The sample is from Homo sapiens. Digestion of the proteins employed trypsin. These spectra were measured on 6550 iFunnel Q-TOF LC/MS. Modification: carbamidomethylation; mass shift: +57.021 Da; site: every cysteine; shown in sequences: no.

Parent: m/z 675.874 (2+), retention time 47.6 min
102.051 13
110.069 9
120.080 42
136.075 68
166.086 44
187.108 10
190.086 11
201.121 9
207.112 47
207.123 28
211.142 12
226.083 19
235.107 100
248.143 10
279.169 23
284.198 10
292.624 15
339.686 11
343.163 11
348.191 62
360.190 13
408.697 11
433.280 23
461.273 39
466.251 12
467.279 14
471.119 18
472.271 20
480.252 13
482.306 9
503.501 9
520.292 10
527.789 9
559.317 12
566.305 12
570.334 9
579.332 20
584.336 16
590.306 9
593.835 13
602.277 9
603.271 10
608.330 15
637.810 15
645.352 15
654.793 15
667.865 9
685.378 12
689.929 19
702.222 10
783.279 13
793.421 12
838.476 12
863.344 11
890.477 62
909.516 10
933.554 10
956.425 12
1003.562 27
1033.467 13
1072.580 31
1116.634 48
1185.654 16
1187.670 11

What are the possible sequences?
YALLPHLYTLF
Conf.: confident

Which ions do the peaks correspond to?
- y1, 166.086
- y2, 279.169
- y6, 793.421
- y7, 890.477
- y8, 1003.562
- y9, 1116.634
- y10, 1187.670
- b2, 235.107
- b3, 348.191
- b4, 461.273
- b9, 1072.580
- b10, 1185.654
- b9-H2O^2+, 527.789
- b10-H2O^2+, 584.336
- a2, 207.112
- a4, 433.280
- int LP, 211.142
- imm H, 110.069
- imm F, 120.080
- imm Y, 136.075